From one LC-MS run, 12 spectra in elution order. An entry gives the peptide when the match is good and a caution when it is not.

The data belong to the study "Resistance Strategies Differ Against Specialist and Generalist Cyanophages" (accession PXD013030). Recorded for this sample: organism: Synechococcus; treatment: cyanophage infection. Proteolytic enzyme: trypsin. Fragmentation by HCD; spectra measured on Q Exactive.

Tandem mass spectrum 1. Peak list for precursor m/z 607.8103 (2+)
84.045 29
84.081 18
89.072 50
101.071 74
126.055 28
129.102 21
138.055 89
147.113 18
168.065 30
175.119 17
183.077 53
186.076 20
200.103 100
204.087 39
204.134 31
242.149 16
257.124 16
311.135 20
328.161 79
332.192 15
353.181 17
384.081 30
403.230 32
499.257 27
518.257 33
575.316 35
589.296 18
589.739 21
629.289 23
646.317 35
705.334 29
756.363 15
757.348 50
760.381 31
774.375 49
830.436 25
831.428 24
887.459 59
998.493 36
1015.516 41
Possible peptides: not identified

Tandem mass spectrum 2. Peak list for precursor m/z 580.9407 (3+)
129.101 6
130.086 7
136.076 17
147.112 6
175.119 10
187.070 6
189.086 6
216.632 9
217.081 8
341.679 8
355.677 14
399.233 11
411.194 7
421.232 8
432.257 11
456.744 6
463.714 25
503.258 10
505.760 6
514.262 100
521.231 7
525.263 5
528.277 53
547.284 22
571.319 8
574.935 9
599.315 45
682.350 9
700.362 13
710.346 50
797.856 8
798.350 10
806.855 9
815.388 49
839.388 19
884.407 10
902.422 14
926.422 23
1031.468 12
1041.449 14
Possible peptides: unassigned

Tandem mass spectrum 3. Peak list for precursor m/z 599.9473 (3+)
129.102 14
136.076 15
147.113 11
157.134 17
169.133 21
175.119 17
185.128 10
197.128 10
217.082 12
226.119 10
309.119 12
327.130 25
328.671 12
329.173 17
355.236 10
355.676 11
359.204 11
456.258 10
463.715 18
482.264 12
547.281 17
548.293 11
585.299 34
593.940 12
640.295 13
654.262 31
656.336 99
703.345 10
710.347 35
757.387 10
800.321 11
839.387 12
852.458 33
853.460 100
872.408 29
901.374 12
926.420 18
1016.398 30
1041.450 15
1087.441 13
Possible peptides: no peptide assigned

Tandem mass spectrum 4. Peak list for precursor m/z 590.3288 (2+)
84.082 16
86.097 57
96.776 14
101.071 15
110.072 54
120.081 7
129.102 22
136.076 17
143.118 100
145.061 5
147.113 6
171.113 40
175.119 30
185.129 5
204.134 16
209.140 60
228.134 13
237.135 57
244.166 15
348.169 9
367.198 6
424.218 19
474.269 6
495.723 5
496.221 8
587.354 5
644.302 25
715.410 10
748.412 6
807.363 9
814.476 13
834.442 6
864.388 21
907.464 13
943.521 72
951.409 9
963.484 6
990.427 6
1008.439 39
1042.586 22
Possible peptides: no peptide assigned

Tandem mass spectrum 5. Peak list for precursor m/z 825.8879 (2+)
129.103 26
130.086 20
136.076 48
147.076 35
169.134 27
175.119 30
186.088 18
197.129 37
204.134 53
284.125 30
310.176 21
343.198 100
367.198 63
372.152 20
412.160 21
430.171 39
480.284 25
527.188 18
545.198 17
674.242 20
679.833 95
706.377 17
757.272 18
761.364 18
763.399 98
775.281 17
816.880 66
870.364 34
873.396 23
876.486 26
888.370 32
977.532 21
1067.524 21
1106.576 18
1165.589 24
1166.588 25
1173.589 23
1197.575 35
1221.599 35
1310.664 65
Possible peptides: unknown

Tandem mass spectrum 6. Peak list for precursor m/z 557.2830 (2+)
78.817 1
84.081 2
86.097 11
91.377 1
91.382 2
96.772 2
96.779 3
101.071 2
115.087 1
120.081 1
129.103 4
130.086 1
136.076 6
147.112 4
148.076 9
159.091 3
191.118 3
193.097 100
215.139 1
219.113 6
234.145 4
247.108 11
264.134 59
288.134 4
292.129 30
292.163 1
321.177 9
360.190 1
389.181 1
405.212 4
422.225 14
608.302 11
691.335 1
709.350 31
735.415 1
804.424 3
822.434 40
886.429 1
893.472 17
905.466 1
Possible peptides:
1. [+57.0215]-YAITWTSSK	80%
Peak labels:
imm. K-NH3: 84.08
imm. L/I: 86.10
y1-H2O: 129.10
y1-NH3: 130.09
imm. Y: 136.08
y1: 147.11
imm. W: 159.09
a1: 193.10
int. IT: 215.14
y2: 234.15
a2: 264.13
int. TW: 288.13
b2: 292.13
y3: 321.18
int. TWT: 389.18
b3: 405.21
y4: 422.23
y5: 608.30
y6-H2O: 691.34
y6: 709.35
y7-H2O: 804.42
y7: 822.43
y8: 893.47

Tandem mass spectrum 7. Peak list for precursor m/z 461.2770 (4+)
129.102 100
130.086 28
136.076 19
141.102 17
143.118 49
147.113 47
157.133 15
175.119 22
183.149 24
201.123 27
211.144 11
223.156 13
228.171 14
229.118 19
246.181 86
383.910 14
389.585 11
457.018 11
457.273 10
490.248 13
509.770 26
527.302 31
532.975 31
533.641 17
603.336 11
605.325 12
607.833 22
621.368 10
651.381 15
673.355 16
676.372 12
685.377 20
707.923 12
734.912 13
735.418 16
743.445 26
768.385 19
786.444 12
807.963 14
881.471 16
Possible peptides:
1. KVEAIIRPFK[+57.0215]LEDVK	70%
Peak labels:
y1-H2O: 129.10
y1-NH3: 130.09
y1: 147.11
b2-NH3: 211.14
b2: 228.17
y2: 246.18
p-NH3^4+: 457.02
p-NH3^4+ isotope: 457.27
y4: 490.25
b13^3+: 532.98
y5: 603.34
y10^2+: 651.38
y11^2+: 707.92
y12^2+: 743.45
y13^2+: 807.96

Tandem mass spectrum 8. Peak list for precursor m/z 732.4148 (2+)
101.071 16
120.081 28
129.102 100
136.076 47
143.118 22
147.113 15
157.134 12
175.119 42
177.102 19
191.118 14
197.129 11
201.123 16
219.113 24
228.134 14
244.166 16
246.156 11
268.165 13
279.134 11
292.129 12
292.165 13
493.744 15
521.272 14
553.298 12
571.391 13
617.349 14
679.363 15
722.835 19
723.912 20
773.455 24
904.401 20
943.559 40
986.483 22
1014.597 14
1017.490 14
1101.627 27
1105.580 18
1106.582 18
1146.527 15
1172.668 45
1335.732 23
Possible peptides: unknown

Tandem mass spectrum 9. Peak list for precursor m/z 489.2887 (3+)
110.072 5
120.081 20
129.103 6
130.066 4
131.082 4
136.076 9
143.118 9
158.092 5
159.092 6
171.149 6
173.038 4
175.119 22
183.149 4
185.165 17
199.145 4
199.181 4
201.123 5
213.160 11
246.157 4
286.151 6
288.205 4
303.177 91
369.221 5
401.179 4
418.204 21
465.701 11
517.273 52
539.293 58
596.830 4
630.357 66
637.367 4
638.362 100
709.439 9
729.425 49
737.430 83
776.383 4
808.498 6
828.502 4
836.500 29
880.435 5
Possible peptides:
1. [+57.0215]-RLPDVVVLVDQR	65%
2. RLPD[+57.0215]VVVLVDQR	5%
Peak labels, taking the likeliest candidate:
y1-NH3: 158.09
int. VV-CO: 171.15
y1: 175.12
int. VL-CO: 185.17
int. VV: 199.15
int. VL: 213.16
y2-NH3: 286.15
y2: 303.18
b6^2+: 369.22
y3-NH3: 401.18
y3: 418.20
y4: 517.27
b4: 539.29
y5: 630.36
b11-H2O^2+: 637.37
b5: 638.36
a6: 709.44
y6: 729.43
b6: 737.43
y7: 828.50
b7: 836.50

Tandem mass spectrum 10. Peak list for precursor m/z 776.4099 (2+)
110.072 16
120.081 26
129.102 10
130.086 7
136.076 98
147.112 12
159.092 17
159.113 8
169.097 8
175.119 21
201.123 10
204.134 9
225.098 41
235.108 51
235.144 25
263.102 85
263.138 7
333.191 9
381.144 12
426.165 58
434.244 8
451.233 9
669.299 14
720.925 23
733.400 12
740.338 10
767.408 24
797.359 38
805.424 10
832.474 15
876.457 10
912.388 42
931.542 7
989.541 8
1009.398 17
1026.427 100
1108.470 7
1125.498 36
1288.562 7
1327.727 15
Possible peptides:
1. HSPE[+57.0215]LAIALETWK	70%
Peak labels:
imm. H: 110.07
y1-H2O: 129.10
y1-NH3: 130.09
y1: 147.11
imm. W: 159.09
b2: 225.10
y2: 333.19
y3: 434.24
p-H2O^2+: 767.41
b7: 805.42
b8: 876.46
b9: 989.54
y11: 1327.73

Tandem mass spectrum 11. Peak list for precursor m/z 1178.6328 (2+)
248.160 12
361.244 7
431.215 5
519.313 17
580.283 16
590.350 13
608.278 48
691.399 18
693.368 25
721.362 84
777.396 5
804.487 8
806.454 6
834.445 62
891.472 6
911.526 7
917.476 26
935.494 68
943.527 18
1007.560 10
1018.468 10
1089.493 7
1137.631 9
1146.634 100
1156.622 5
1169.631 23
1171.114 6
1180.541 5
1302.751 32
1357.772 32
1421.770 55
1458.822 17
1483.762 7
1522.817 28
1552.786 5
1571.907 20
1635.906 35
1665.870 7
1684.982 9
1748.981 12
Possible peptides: no confident match

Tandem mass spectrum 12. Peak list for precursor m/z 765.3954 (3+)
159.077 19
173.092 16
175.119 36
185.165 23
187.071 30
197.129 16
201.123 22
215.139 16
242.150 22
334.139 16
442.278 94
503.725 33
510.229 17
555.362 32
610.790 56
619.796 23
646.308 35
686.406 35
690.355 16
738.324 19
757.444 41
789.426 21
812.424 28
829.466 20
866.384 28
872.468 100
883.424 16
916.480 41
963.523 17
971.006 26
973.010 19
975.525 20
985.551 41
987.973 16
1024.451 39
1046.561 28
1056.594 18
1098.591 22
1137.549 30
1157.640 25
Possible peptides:
1. SVH[+57.0215]EPMQTGITAIDAMIPIGR	40%
2. [+57.0215]-SVHEPMQTGITAIDAMIPIGR	25%
3. SVHE[+57.0215]PMQTGITAIDAMIPIGR	10%
Peak labels, taking the likeliest candidate:
int. TG: 159.08
int. TA: 173.09
y1: 175.12
int. DA: 187.07
int. IT-H2O: 197.13
int. IT: 215.14
y4: 442.28
b9-H2O^2+: 503.73
b4: 510.23
y5: 555.36
b11-H2O^2+: 610.79
b11^2+: 619.80
b12-H2O^2+: 646.31
y6: 686.41
b6: 738.32
y7: 757.44
b7: 866.38
y8: 872.47
y9: 985.55
b9: 1024.45
y10: 1056.59
b10: 1137.55
y11: 1157.64